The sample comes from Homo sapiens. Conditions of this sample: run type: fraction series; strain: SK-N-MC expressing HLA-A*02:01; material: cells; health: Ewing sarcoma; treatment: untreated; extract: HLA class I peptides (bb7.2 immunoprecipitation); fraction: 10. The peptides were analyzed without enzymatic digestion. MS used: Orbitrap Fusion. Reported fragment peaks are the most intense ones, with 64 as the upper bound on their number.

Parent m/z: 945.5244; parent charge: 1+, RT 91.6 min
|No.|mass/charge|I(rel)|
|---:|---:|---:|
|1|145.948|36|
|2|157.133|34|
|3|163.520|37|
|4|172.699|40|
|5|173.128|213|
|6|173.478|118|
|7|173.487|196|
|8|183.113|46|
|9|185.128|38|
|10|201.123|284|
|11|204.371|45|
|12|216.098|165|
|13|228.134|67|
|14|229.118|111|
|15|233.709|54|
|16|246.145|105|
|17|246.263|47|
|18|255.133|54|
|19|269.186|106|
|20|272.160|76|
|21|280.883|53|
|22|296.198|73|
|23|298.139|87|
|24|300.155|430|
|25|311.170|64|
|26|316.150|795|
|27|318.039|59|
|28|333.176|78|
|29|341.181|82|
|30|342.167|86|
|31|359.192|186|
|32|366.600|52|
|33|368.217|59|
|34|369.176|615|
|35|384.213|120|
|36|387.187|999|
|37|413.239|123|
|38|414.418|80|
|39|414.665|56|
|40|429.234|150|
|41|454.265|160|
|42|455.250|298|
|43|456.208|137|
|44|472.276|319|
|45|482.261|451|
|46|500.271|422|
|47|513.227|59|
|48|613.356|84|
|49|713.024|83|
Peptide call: SLDALLSQV
Posterior probability: 0.99
Modified residues: none
Molecular formula: C41H72N10O15
Matched intensity: 70%
Bond coverage: 6 of 8
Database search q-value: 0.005
Protein: Mediator of RNA polymerase II transcription subunit 8 (MED8, Q96G25)
Location: 11-19
Protein's organism: Homo sapiens
Neutral mass: 944.517 Da
Residues whose order the peaks leave open: S1-L2, Q8-V9
Assigned peaks:
* 157.133 = int AL-28
* 173.128 = a2
* 185.128 = int AL
* 201.123 = b2
* 216.098 = int SQ
* 228.134 = y2-18
* 229.118 = int LD
* 246.145 = y2
* 300.155 = int LDA
* 316.150 = b3
* 333.176 = y3
* 359.192 = a4
* 369.176 = b4-18
* 387.187 = b4
* 413.239 = int LDAL
* 429.234 = y4-17
* 472.276 = a5
* 482.261 = b5-18
* 500.271 = b5
* 613.356 = b6